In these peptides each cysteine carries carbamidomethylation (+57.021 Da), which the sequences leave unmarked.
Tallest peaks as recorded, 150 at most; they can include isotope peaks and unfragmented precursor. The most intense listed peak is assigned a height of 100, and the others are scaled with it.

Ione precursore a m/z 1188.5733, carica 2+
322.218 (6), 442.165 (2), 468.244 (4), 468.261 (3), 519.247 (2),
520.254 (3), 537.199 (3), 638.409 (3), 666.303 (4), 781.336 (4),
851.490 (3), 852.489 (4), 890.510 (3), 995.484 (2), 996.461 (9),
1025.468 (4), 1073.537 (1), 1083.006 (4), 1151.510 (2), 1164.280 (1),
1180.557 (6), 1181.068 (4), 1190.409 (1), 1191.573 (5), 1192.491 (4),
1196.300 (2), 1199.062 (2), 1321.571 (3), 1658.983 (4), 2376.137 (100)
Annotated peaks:
| m/z | ion |
|---|---|
| 519.247 | y4 |
| 666.303 | y5 |
| 781.336 | y6 |
| 1321.571 | y10 |
| 996.461 | y17^2 |
| 851.490 | b9 |
| 890.510 | b10-H2O |
| 2376.137 | prec |
What it could be:
1. LTLGPAIANGFYYDVDFEDQK | 90%
Modifications: none; Molecular formula: C110H158N24O35; Precursor error: -0.0 ppm; Intensity explained: 64%; Measured neutral mass: 2375.132 Da; Order not shown by the fragments: L1-G4, P5-N9, G10-F11, Y12-V15, E18-K21

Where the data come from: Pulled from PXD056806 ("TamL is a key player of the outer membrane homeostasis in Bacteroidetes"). organism=Flavobacterium johnsoniae. Experimental condition: medium: CYE medium. Enzymatic digestion was performed using trypsin. The mass spectrometer was timsTOF Pro.